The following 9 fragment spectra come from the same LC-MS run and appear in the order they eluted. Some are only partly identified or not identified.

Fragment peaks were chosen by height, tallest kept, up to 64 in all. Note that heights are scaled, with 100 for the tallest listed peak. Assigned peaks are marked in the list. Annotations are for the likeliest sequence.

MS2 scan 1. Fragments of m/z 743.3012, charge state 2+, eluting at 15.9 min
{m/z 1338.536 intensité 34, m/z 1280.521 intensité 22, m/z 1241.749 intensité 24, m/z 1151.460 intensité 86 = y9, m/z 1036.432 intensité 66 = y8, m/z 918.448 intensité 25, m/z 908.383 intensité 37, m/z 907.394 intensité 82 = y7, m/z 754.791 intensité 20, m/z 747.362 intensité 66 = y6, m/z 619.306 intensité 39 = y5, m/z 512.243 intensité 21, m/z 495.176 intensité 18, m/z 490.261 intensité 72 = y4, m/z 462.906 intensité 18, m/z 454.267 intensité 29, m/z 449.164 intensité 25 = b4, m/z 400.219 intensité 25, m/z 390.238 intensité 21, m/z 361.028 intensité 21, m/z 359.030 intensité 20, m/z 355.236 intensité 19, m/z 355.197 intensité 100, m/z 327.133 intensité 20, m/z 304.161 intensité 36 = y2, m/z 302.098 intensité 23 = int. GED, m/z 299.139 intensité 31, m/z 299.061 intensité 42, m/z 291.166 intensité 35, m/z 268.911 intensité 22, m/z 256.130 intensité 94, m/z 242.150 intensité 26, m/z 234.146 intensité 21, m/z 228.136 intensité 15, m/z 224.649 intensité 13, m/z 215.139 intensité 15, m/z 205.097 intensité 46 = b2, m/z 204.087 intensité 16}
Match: FGEDEC[+57.0215]QESVER selected as M+1 - 0.90

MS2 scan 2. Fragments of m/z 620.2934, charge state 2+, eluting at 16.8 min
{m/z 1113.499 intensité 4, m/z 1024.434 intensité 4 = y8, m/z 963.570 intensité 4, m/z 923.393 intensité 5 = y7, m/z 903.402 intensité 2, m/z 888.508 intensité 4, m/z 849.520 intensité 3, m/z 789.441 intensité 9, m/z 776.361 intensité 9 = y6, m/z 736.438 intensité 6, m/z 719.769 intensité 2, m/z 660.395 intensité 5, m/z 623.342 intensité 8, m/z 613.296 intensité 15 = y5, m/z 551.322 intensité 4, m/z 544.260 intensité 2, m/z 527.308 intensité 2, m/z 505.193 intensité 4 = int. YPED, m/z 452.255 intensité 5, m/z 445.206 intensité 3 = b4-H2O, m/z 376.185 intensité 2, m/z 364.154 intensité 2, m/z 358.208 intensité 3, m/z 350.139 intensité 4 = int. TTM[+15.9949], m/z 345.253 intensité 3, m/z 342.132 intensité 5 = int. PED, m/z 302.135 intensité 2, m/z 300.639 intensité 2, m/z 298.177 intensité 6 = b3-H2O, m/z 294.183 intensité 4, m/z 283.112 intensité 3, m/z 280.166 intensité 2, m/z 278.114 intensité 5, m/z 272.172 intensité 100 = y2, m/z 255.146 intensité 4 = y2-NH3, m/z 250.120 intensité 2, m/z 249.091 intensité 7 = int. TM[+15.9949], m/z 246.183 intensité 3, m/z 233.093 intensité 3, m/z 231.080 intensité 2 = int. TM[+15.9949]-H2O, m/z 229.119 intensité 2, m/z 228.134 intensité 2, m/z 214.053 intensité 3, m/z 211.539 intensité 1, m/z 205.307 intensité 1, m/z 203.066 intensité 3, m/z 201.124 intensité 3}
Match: ITTM[+15.9949]YPEDPR selected as M+1 - 0.99

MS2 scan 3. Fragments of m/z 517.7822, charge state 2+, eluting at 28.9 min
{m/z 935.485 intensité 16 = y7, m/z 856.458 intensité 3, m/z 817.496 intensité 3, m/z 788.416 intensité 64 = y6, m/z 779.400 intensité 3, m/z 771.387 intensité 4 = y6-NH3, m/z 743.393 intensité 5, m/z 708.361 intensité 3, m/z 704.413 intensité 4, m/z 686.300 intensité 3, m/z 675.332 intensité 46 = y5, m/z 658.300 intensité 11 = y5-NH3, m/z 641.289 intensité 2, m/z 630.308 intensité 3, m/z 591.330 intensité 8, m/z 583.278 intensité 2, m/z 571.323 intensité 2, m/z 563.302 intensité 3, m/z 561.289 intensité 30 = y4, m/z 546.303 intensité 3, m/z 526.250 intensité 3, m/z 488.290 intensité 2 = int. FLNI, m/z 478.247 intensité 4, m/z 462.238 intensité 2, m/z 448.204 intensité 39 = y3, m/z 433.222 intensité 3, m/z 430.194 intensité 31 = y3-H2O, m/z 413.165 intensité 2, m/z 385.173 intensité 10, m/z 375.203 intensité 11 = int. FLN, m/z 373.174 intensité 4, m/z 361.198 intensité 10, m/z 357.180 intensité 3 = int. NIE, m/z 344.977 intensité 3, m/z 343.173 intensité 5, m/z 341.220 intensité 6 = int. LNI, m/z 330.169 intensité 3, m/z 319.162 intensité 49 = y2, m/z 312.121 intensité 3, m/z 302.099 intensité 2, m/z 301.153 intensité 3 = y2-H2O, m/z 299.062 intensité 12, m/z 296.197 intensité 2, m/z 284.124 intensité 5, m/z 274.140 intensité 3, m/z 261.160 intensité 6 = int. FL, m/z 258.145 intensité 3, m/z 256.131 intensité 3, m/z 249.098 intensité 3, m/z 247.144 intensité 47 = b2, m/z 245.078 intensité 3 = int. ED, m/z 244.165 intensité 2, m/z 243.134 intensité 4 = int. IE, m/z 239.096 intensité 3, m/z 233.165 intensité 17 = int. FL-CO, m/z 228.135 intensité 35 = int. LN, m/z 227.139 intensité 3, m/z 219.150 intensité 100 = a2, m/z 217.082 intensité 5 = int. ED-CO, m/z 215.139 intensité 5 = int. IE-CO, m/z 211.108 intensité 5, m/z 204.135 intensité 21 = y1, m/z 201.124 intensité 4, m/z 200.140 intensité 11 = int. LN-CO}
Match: VFLNIEDK[+57.0215] - 0.65 or VFLNIED[+57.0215]K - 0.10
The fragments leave the site open.

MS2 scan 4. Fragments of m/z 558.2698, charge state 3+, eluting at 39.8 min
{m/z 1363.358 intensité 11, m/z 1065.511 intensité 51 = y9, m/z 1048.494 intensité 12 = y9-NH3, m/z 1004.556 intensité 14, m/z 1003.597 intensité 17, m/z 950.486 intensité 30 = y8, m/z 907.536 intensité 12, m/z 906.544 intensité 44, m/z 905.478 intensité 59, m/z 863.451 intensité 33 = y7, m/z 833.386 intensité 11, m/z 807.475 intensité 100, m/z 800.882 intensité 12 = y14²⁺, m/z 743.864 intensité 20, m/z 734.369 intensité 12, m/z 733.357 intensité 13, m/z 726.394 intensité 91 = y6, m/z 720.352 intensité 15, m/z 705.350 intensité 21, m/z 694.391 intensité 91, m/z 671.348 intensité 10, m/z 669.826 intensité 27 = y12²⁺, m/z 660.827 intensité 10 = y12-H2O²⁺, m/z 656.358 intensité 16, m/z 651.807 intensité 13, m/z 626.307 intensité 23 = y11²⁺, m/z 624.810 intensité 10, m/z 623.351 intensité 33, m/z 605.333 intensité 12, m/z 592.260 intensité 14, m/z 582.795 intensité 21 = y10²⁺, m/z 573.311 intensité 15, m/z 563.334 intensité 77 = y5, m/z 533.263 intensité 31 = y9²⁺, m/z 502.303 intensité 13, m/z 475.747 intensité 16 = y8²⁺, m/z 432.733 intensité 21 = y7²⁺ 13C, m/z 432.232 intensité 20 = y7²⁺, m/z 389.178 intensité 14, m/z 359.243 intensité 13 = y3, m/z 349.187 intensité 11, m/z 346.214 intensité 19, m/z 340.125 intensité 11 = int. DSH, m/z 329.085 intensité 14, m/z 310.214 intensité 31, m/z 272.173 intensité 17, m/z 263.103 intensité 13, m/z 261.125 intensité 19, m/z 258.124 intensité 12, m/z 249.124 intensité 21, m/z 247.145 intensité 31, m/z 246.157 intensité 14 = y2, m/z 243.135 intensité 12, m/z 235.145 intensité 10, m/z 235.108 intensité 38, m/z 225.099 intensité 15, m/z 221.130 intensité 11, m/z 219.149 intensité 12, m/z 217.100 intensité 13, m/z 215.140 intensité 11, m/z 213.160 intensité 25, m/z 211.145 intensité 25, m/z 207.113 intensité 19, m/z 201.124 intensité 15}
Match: ADFSSVDSHYGFLAR selected as M+1 - 0.90

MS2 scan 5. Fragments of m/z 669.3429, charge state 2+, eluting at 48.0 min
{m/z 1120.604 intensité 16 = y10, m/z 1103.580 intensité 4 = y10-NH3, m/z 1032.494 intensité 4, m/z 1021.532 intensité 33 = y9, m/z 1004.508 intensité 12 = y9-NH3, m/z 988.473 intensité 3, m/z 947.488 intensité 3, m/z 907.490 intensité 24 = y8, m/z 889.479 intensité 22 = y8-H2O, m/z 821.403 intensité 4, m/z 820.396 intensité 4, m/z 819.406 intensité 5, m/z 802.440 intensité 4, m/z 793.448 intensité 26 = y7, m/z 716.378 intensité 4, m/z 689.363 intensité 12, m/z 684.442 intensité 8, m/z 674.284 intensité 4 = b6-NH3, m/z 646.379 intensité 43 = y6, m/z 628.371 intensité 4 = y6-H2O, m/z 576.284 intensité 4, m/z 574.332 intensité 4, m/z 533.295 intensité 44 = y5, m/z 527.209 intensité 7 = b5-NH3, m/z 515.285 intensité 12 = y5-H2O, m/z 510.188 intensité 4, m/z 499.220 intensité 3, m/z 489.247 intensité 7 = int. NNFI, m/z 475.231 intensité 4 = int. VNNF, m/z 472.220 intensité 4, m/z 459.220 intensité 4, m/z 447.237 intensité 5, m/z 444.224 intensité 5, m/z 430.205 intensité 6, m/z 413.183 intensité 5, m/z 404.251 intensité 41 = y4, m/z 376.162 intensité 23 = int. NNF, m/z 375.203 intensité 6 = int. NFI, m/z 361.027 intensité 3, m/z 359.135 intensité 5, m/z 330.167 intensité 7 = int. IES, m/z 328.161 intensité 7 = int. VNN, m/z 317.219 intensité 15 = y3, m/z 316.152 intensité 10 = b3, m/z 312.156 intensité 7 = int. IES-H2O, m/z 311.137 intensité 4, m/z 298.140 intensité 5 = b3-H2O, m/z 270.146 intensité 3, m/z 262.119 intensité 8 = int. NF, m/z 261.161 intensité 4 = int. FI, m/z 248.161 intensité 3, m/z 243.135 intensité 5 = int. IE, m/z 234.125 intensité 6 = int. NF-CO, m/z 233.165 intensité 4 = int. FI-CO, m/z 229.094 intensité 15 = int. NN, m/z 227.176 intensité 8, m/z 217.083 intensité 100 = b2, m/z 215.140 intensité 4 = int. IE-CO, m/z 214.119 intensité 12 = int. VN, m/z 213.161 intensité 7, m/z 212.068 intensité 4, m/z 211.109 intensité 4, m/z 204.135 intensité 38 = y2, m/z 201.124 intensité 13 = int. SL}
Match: SEVNNFIESLGK selected as M+1 - 0.99

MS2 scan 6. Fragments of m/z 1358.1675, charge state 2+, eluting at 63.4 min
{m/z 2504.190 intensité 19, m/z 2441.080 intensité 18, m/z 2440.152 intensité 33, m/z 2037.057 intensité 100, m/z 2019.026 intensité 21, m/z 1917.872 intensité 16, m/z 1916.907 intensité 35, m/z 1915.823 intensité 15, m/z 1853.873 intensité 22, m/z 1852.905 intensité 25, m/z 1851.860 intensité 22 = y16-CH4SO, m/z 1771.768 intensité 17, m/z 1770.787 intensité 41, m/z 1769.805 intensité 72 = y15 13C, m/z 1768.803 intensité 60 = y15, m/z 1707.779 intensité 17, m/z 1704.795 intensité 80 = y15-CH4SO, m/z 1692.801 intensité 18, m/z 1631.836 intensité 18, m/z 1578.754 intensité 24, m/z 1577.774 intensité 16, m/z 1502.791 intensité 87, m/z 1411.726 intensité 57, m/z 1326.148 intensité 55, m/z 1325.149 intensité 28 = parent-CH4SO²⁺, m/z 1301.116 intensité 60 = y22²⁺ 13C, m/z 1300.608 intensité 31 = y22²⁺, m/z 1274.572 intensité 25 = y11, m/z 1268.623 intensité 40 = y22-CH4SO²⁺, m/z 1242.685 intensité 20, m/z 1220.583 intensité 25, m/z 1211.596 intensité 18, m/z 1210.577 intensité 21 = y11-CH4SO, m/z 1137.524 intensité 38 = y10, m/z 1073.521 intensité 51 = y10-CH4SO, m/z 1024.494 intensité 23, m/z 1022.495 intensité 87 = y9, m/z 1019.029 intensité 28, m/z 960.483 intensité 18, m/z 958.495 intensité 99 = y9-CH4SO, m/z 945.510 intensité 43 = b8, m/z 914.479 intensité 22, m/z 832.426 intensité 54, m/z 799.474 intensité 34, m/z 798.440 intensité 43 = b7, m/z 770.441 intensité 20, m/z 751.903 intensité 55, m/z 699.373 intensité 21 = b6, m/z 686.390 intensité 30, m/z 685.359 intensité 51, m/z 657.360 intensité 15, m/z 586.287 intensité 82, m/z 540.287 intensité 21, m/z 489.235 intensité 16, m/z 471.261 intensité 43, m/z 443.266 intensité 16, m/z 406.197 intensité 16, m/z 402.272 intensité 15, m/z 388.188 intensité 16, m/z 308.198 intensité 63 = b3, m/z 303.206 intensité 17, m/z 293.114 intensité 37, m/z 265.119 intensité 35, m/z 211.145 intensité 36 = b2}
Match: IPPIYDVFPSYFHN[+0.9840]GEIM[+15.9949]TTAQR selected as M+2 - 0.70

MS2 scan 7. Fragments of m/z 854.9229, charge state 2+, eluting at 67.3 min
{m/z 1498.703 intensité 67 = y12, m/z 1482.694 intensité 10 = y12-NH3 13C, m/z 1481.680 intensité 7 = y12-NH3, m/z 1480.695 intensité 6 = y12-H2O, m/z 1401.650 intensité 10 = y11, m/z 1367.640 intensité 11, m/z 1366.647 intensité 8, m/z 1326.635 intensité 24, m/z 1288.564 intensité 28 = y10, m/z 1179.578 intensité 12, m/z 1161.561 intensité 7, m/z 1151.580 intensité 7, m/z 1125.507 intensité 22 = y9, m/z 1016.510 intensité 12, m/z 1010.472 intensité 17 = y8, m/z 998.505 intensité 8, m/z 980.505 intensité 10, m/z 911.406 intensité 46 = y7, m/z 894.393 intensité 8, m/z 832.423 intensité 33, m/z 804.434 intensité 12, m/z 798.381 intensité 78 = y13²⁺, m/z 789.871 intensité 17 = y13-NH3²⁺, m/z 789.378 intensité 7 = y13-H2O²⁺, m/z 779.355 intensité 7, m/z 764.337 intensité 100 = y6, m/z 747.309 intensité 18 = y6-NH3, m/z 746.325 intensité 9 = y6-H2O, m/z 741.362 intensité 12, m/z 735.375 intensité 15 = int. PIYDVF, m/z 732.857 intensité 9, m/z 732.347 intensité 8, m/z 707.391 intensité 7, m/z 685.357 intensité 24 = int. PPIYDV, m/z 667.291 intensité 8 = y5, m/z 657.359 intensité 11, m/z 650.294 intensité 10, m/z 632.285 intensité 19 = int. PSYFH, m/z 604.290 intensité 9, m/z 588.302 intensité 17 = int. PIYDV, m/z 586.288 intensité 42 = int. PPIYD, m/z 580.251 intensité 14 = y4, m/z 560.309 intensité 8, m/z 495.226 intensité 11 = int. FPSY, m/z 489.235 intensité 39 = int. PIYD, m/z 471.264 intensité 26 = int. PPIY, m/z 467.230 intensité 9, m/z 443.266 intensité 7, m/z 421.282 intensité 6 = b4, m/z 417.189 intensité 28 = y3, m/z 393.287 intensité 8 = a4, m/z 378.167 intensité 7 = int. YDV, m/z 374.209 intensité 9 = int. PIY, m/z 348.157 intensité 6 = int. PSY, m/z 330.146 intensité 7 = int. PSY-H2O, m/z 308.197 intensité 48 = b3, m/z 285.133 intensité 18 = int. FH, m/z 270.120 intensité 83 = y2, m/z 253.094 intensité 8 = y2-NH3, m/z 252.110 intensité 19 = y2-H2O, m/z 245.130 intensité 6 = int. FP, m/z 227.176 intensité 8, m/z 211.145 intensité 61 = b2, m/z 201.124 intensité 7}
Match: IPPIYDVFPSYFHN - 0.99

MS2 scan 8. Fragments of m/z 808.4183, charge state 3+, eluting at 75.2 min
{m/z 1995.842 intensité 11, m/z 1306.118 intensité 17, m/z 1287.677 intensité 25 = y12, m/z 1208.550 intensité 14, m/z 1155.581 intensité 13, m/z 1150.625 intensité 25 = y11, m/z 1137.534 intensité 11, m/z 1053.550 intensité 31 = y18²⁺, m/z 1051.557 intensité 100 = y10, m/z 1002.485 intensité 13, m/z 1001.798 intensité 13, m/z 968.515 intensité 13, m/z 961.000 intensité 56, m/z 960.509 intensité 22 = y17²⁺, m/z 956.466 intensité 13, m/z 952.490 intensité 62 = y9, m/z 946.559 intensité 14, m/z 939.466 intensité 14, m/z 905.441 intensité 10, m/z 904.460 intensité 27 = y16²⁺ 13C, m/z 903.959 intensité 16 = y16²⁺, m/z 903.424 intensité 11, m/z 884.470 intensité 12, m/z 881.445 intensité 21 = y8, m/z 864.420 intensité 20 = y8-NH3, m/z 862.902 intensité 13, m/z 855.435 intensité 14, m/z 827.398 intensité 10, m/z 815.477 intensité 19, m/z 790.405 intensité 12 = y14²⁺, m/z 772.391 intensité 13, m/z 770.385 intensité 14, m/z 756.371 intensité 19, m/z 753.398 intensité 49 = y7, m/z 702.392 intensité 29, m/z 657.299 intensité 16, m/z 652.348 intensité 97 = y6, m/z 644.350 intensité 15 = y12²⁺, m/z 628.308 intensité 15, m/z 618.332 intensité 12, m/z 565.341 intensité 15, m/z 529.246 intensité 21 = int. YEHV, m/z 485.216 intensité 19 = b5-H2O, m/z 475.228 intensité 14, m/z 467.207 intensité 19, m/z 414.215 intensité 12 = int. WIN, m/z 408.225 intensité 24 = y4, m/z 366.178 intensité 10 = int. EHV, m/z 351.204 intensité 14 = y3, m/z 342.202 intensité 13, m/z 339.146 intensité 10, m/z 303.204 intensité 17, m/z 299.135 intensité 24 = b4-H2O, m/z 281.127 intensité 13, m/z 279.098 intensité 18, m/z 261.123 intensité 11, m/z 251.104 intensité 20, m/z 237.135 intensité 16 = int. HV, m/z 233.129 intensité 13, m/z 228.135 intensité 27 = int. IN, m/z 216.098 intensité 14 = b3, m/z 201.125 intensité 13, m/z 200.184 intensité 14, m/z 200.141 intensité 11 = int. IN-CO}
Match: AGSTWINLYEHVVAQTPFGGFK selected as M+1 - 0.95

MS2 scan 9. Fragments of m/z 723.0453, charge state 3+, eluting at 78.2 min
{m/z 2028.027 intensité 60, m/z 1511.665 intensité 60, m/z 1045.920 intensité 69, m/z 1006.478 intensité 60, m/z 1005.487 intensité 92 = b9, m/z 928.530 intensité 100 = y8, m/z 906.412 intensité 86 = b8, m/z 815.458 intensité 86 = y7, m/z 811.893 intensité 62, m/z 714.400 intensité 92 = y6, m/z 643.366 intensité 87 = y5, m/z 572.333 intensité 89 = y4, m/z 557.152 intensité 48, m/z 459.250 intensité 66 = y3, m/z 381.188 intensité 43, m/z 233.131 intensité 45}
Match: ERIN[+0.9840]GGMFVYALTAAIFHR - 0.90

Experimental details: Derived from Galleria mellonella. The study asks whether wax worm (Galleria mellonella larva) saliva and its enzymes oxidize and depolymerize polyethylene. Saliva proteins were profiled by shotgun proteomics, and fractions from size exclusion and ion exchange chromatography were analysed to narrow down candidate oxidases. Saliva diluted in Tris-Cl/NaCl/DTT/glycerol buffer; tryptic peptides separated on Easy-nLC 1000 with PepMap C18 (15 cm), 60 min gradient; Q Exactive HF, data-dependent top-15 HCD, positive mode; Sequest/Proteome Discoverer search. The sample: material: saliva; time: larva; medium: beeswax. Protease used: trypsin. Spectra were acquired on Q Exactive HF.